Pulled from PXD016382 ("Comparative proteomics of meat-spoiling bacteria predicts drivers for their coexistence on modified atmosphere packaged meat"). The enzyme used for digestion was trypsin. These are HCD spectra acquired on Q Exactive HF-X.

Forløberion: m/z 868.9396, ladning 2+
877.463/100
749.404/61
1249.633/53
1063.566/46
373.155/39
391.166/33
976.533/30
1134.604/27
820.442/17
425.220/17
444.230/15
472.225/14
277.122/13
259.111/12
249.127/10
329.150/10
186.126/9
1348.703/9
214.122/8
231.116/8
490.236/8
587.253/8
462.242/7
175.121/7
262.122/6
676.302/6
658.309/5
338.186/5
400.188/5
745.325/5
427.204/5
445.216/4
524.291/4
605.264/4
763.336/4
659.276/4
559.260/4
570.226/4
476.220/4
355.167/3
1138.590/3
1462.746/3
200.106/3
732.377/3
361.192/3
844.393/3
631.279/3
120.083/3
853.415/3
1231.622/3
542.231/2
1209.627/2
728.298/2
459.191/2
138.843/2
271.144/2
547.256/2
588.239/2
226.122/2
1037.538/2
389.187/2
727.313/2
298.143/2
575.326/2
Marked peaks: 400.188 (b5); 1138.590 (y10); 200.106 (b3); 853.415 (y7); 1209.627 (y11); 271.144 (b4); 1037.538 (y9); 575.326 (y5)
Possible identities: {"AAGAEQATALYDSLNNK": 0.90}
PTMs: none | Calculated mass: 1735.8377 Da | Precursor error: +15.5 ppm | Share of listed intensity explained: 3% | Measured neutral mass: 1735.865 Da
Likely interfering peptide: EFNVDASVGAPQVSYR, charge 2, m/z 869.94; its peaks: 175.121 (y1); 277.122 (b2); 338.186 (y2); 391.166 (b3); 425.220 (y3); 490.236 (b4); 524.291 (y4); 605.264 (b5); 676.302 (b6); 749.404 (y6); 763.336 (b7); 820.442 (y7); 877.463 (y8); 976.533 (y9); 1063.566 (y10); 1134.604 (y11); 1249.633 (y12); 1348.703 (y13); 1462.746 (y14)